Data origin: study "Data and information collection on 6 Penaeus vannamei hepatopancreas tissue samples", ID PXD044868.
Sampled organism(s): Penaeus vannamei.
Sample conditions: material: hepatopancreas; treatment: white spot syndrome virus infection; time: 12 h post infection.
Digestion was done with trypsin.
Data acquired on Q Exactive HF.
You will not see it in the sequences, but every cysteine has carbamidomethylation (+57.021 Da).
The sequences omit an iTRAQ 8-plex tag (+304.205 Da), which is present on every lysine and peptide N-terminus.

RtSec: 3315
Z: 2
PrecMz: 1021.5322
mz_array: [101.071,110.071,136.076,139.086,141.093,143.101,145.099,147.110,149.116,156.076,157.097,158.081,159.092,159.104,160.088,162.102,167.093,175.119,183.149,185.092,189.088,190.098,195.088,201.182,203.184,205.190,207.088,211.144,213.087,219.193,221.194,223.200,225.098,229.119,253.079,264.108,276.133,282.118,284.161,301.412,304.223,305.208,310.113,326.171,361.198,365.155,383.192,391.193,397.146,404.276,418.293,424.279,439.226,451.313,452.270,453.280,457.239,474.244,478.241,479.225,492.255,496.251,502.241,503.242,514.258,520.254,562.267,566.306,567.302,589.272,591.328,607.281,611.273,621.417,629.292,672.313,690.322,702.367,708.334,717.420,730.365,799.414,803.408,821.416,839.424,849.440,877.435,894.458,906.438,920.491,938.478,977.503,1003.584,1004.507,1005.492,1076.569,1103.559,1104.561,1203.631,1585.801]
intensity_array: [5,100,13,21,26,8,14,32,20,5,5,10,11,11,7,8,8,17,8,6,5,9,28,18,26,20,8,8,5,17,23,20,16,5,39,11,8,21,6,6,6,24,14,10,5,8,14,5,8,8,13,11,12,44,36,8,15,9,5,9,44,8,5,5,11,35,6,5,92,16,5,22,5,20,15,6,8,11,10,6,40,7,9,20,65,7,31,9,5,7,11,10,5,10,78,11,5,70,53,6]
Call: FDYFQVVPLDGHSTL (confidence 99%)
PTMs: only the fixed ones
Molecular formula: C89[13C]7H140N21[15N]O27
Calculated monoisotopic mass: 2041.0463 Da
Intensity explained: 50%
Taxon: Penaeus vannamei
Precursor neutral mass: 2041.050 Da
Identified fragments: 101.071 [imm Q] | 110.071 [imm H] | 136.076 [imm Y] | 264.108 [internal-GHS-H2O] | 282.118 [internal-GHS] | 310.113 [internal-DGH] | 326.171 [internal-PLD] | 383.192 [internal-PLDG] | 397.146 [internal-DGHS] | 424.279 [a1+] | 439.226 [y4-H2O+] | 452.270 [b1+] | 457.239 [y4+] | 496.251 [y5-H2O+] | 514.258 [y5+] | 567.302 [b2+] | 607.281 [internal-PLDGHS] | 611.273 [y6-H2O+] | 629.292 [y6+] | 702.367 [a3+] | 730.365 [b3+] | 821.416 [y8-H2O+] | 839.424 [y8+] | 849.440 [a4+] | 877.435 [b4+] | 920.491 [y9-H2O+] | 938.478 [y9+] | 977.503 [a5+] | 1005.492 [b5+] | 1076.569 [a6+] | 1104.561 [b6+] | 1203.631 [b7+] | 1585.801 [b11+]